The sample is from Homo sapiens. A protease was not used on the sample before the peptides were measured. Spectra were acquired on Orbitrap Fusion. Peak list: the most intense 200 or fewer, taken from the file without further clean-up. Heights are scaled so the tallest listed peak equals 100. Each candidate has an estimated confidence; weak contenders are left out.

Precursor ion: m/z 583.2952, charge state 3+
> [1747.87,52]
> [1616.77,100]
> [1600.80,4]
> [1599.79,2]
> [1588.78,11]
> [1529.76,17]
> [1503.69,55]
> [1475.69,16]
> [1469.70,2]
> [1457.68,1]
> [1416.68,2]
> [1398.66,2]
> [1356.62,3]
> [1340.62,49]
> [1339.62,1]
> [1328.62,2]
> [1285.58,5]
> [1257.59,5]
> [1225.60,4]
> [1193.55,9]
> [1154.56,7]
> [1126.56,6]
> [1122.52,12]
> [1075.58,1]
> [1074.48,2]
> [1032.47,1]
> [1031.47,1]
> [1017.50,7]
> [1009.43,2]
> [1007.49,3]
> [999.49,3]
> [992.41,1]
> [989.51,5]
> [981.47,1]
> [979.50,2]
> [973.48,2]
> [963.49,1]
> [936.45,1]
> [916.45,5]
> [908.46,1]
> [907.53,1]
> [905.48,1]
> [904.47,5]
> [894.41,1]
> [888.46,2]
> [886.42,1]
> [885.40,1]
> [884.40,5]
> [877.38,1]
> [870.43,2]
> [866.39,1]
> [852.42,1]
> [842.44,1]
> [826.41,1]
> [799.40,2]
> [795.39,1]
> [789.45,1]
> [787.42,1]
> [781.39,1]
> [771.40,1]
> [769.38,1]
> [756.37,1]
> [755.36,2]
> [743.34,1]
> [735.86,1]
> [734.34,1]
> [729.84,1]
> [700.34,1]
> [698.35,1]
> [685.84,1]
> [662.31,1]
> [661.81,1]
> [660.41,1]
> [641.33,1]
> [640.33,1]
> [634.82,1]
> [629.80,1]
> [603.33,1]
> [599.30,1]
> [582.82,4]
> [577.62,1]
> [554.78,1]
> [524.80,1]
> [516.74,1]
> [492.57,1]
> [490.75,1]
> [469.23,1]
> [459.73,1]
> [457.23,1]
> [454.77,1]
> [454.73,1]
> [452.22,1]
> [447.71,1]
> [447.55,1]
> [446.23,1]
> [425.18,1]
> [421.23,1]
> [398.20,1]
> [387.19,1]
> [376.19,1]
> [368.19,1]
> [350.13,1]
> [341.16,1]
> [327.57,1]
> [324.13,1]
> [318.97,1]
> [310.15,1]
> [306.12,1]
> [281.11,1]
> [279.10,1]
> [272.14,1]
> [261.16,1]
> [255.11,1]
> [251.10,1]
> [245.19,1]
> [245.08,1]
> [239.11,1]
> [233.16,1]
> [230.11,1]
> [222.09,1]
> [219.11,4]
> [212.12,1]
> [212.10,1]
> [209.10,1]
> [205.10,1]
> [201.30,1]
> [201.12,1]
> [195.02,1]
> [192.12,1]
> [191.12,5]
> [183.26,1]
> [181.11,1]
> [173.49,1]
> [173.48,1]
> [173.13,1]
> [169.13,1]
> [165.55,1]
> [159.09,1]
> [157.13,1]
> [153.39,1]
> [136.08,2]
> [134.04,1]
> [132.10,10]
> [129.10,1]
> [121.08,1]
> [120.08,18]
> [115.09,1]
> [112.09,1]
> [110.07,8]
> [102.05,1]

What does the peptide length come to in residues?
Peptide length = 15 residues.

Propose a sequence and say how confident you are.
FALDRPSETHADYLL
P(correct): 99%
Could also be: none close

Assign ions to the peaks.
{"102.05": "immonium E", "110.07": "immonium H", "112.09": "immonium R-NH3", "120.08": "immonium F", "121.08": "immonium F M+1", "132.10": "y1", "136.08": "immonium Y", "181.11": "int. HA-CO", "191.12": "a2", "192.12": "a2 M+1", "209.10": "int. HA", "219.11": "b2", "239.11": "int. TH", "245.19": "y2", "251.10": "int. DY-CO", "272.14": "int. DR", "279.10": "int. DY", "310.15": "int. THA", "324.13": "int. HAD", "350.13": "int. ADY", "425.18": "int. THAD", "577.62": "precursor-NH3+++", "603.33": "b5", "661.81": "b12-H2O++", "743.34": "b13-H2O++", "787.42": "b7", "888.46": "a8", "916.45": "b8", "989.51": "a9", "999.49": "b9-H2O", "1017.50": "b9", "1126.56": "a10", "1154.56": "b10", "1225.60": "b11", "1340.62": "b12", "1398.66": "y12-H2O", "1416.68": "y12", "1475.69": "a13", "1503.69": "b13", "1529.76": "y13", "1588.78": "a14", "1600.80": "y14", "1616.77": "b14", "1747.87": "precursor"}

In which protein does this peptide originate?
E3 ubiquitin-protein ligase XIAP (XIAP, P98170), residues 127 to 141.

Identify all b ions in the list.
b2, b5, b7, b8, b9, b10, b11, b12, b13 and b14.